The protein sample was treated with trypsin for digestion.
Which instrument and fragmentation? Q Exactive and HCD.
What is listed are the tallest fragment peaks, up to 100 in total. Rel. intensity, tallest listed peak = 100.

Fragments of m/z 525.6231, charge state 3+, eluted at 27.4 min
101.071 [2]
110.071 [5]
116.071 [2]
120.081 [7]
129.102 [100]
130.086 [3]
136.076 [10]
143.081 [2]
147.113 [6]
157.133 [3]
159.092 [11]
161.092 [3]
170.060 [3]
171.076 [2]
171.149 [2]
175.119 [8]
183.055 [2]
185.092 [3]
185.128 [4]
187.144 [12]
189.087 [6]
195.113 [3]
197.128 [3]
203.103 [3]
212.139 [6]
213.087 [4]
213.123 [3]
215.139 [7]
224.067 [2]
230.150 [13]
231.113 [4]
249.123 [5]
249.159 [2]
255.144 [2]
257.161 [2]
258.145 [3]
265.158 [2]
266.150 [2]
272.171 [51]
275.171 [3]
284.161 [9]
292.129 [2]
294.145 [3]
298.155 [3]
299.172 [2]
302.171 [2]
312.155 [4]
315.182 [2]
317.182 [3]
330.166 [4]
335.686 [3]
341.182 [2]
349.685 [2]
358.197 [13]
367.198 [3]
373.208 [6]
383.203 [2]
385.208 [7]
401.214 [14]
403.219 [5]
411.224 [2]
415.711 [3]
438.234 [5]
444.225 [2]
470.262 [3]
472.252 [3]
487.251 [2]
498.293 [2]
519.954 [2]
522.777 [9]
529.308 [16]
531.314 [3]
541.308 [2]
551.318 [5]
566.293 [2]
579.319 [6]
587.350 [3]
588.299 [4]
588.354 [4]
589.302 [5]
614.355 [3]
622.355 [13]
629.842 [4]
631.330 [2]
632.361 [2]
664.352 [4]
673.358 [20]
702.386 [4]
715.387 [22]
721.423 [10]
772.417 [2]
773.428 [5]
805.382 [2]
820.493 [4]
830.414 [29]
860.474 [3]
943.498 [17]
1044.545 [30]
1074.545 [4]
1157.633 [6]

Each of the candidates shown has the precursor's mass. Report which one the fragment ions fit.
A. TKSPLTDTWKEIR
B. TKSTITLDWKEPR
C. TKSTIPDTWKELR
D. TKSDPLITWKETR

Candidate B.

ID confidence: confident, 99%
Assignments: internal ST-28 (161.092) | internal ST-18 (171.076) | y1 (175.119) | internal TI-28 (187.144) | internal ST (189.087) | internal TI-18 (197.128) | b2-18 (212.139) | b2-17 (213.123) | internal TI (215.139) | b2 (230.150) | y2-17 (255.144) | internal KE (258.145) | y4^2 (265.158) | y2 (272.171) | internal STI-18 (284.161) | b3-18 (299.172) | internal STI (302.171) | internal TLD-18 (312.155) | internal WK (315.182) | b3 (317.182) | internal TLD (330.166) | y5-17^2 (349.685) | y5^2 (358.197) | y3-18 (383.203) | y3 (401.214) | internal STIT (403.219) | y6^2 (415.711) | internal WKE (444.225) | y7^2 (472.252) | y8^2 (522.777) | y4 (529.308) | b5 (531.314) | y9^2 (579.319) | b6-18 (614.355) | y10^2 (629.842) | b6 (632.361) | y11-18^2 (664.352) | y11^2 (673.358) | y5 (715.387) | y6 (830.414) | b8 (860.474) | y7 (943.498) | y8 (1044.545) | y9 (1157.633)